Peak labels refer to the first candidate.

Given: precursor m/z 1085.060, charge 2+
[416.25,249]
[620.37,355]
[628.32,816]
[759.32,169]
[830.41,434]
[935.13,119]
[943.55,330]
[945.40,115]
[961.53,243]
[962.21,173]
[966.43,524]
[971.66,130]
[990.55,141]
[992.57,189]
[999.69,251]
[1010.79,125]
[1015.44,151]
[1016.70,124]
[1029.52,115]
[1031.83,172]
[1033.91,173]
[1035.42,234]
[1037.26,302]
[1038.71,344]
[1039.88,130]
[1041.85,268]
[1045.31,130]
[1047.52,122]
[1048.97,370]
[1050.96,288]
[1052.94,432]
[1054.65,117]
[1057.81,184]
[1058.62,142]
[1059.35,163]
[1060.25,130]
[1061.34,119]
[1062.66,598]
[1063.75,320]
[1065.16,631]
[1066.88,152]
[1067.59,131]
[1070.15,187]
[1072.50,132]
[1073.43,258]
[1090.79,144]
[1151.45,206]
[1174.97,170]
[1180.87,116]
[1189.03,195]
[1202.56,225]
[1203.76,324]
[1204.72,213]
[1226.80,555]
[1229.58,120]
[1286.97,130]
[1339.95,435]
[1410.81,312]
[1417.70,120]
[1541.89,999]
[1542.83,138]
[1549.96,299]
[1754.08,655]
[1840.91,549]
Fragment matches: {"y6": 620.37, "y9 +TMN": 966.43, "y11 +FI": 1226.80, "y12 +I": 1339.95, "y13 +A": 1410.81, "y14 +M": 1541.89, "y16 +PD": 1754.08, "y17 +S": 1840.91, "b2 +(tmt)-VS": 416.25, "b4 +PD": 628.32, "b5 +M": 759.32, "b6 +A": 830.41, "b7 +I": 943.55, "b8 +F": 1090.79, "b9 +I": 1203.76, "b12 +TMN": 1549.96, "b8-H2O": 1072.50, "b11-H2O": 1417.70, "a8 or y10-NH3": 1062.66, "b9+i": 1204.72, "y14+i": 1542.83}
Proposed peptide: (tmt)-VSPDMAIFITMNPGYAGR
Certainty: almost certain
Monoisotopic mass: 2168.0961 Da | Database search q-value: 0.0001 | Protein: Cytoplasmic dynein 1 heavy chain 1 (DYNC1H1, Q14204) | Location: 2008-2025 | Organism: Homo sapiens | Neutral mass: 2168.105 Da | Order taken from the database: P3-D4, T10-N12, P13-R18

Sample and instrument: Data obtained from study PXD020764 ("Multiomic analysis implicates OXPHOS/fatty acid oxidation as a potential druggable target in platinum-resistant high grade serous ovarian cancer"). The material is from Homo sapiens. Recorded for this sample: material: cells; health: high grade serous ovarian cancer; extract: acetyl-lysine peptide enrichment (acetylome); multiplexed conditions: cell line pairs (platinum-sensitive and resistant), carboplatin 8 h, 24 h or vehicle, plus bridge channel. Proteolysis: trypsin. Instrument and fragmentation method: Orbitrap Fusion, CID. Fragment masses are of low resolution, good to about 0.5 m/z.